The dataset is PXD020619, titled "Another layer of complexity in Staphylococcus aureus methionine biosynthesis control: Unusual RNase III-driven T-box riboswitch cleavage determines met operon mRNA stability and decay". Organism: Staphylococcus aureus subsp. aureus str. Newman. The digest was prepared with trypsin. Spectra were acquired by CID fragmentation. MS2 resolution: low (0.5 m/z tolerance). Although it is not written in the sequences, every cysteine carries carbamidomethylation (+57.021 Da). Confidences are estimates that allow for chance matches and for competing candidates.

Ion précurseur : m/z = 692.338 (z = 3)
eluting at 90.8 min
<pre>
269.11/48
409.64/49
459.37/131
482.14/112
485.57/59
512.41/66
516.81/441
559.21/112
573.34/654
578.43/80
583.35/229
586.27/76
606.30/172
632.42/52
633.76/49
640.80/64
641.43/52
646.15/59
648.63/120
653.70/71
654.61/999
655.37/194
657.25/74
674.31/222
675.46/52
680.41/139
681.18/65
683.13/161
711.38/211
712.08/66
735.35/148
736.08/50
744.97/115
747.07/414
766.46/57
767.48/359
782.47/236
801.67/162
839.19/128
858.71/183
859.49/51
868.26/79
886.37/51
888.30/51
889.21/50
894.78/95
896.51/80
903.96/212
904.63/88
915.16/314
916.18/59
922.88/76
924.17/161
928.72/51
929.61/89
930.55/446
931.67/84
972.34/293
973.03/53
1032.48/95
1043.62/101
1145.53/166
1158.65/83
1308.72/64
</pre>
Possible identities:
1. MHEAHPDVDIYIAALDEK[+8.0142]	99%
Formula: C85[13C]6H139N21[15N]2O30S | Cleavages seen: 13 of 17 | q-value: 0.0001 | Taxon: Staphylococcus aureus | Neutral mass: 2073.992 Da
Peak assignments: 512.41 y4, 583.35 y5, 767.48 y7, 930.55 y8, 1043.62 y9, 1158.65 y10, 735.35 y13²⁺, 903.96 y16²⁺, 972.34 y17²⁺, 269.11 b2, 606.30 b5, 409.64 b7²⁺, 459.37 b8²⁺, 1032.48 b9, 516.81 b9²⁺, 1145.53 b10, 573.34 b10²⁺, 1308.72 b11, 711.38 b12²⁺, 747.07 b13²⁺, 782.47 b14²⁺, 839.19 b15²⁺, 896.51 b16²⁺, 654.61 b11²⁺ or y6, 931.67 y8 isotope